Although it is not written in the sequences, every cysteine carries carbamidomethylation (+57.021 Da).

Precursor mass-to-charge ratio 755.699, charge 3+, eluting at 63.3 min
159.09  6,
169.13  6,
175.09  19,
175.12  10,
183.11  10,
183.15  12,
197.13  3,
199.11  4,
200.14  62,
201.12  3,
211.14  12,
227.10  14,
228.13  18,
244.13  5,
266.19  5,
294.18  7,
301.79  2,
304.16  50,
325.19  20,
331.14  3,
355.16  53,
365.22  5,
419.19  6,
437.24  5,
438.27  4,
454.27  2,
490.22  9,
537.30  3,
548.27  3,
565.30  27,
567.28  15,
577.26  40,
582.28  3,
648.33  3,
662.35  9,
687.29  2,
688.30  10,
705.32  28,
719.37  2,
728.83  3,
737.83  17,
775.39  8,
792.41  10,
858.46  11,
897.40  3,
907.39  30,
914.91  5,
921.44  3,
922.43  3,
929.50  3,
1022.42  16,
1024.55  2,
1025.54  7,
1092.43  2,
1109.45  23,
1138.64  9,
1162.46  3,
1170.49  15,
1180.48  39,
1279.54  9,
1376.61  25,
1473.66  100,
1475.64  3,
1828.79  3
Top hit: NLPLPEQPPVASDW(ox)QSADER
Confidence in the match: 0.90
Mods: oxidation on W14 | Formula: C98H149N27O35 | Calculated monoisotopic mass: 2264.0709 Da | Explained intensity: 83% | Cleavages seen: 15 of 19 | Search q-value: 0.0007 | Neutral mass: 2264.075 Da | Order taken from the database: N1-L2, P5-Q7, P9-V10
Annotated peaks:
mz,ion
175.12,y1
304.16,y2
419.19,y3
490.22,y4
577.26,y5
705.32,y6
907.39,y7
1022.42,y8
1109.45,y9
1180.48,y10
1376.61,y12
1473.66,y13
228.13,b2
325.19,b3
438.27,b4
792.41,b7
688.30,y6-NH3
1092.43,y9-NH3
728.83,y13-NH3 2+
775.39,b7-NH3
1138.64,b11-H2O
200.14,a2
169.13,internal PV-CO
183.15,internal LP-CO
197.13,internal PV
199.11,internal PE-CO
211.14,internal LP
227.10,internal PE
294.18,internal PPV
331.14,internal W(ox)Q
355.16,internal PEQ
365.22,internal PPVA
437.24,internal PLPE
565.30,internal PLPEQ
567.28,internal PPVASD
648.33,internal PEQPPV
662.35,internal PLPEQP
159.09,imm W

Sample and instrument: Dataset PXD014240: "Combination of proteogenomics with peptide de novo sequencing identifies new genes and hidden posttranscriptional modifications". The specimen is from Sordaria macrospora. The sample: strain: R19027 (wild type); genotype: wild type; genome: PRJNA391581; material: mycelium; time: 7 days; medium: BMM liquid medium; method: trypsin digestion, pH 8. The sample was digested using trypsin.